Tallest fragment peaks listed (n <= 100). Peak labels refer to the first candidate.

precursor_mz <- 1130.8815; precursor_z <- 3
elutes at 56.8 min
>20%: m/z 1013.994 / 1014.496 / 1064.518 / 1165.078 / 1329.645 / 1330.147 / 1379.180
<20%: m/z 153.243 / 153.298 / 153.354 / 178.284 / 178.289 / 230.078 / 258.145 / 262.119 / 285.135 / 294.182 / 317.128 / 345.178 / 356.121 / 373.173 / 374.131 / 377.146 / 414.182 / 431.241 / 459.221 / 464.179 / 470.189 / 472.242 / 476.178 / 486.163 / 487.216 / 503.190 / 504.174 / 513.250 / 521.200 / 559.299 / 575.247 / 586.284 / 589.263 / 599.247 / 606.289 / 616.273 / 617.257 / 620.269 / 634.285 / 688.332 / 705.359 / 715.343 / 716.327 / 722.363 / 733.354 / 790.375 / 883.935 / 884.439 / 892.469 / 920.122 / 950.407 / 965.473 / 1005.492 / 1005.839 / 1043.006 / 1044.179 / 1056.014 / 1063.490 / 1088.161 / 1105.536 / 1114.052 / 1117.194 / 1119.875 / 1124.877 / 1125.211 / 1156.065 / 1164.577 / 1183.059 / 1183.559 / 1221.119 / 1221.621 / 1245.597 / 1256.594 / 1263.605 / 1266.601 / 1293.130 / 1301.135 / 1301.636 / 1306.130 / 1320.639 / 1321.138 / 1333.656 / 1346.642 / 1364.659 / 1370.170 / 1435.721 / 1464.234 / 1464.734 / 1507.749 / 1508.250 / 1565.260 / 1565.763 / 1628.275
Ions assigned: 230.078 ND internal; 258.145 SGI internal; 262.119 b(2)+; 285.135 HF internal; 294.182 y(2)+; 317.128 VGC(+57.02) internal; 373.173 DSGI internal; 374.131 NDSG internal; 377.146 b(3)+; 431.241 y(3)+; 464.179 b(4)+; 503.190 b(5)-H2O+; 504.174 b(5)-NH3+; 521.200 b(5)+; 559.299 y(4)+; 606.289 a(6)+; 616.273 b(6)-H2O+; 617.257 b(6)-NH3+; 634.285 b(6)+; 705.359 a(7)+; 715.343 b(7)-H2O+; 716.327 b(7)-NH3+; 722.363 y(5)+; 733.354 b(7)+; 790.375 b(8)+; 883.935 y(14)++; 884.439 y(14)++ isotope; 892.469 y(7)+; 950.407 b(9)+; 965.473 y(15)++; 1013.994 y(16)++; 1014.496 y(16)++ isotope; 1056.014 y(17)-NH3++; 1063.490 b(10)+; 1064.518 y(17)++; 1105.536 y(18)-NH3++; 1114.052 y(18)++; 1124.877 parent-H2O+++; 1125.211 parent-NH3+++; 1156.065 y(19)-NH3++; 1164.577 y(19)++; 1165.078 y(19)++ isotope; 1221.119 y(20)++; 1221.621 y(20)++ isotope; 1245.597 b(12)-H2O+; 1263.605 b(12)+; 1301.135 y(21)++; 1301.636 y(21)++ isotope; 1320.639 y(22)-H2O++; 1321.138 y(22)-NH3++; 1329.645 y(22)++; 1330.147 y(22)++ isotope; 1333.656 y(11)+; 1346.642 b(13)-H2O+; 1364.659 b(13)+; 1370.170 y(23)-H2O++; 1379.180 y(23)++; 1435.721 y(24)++; 1464.234 y(25)++; 1464.734 y(25)++ isotope; 1507.749 y(26)++; 1508.250 y(26)++ isotope; 1565.260 y(27)++
Interpretation: FNDSGIVGC(+57.02)LTVTPYYNRPSQEGLYQHFK 99%
Formula: C153H224N40O46S
Mass error: +2.6 ppm
Share of listed intensity explained: 87%
Backbone bonds with an ion: 20 of 28
Species: Escherichia coli
Neutral mass: 3389.623 Da

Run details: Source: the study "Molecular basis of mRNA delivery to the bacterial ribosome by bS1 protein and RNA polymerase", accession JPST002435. The sample was obtained from Escherichia coli. Conditions of this sample: fraction: peptide SEC fraction 7. For digestion, trypsin was used. The fragmentation method was HCD, and the measurements were made on Orbitrap Fusion Lumos.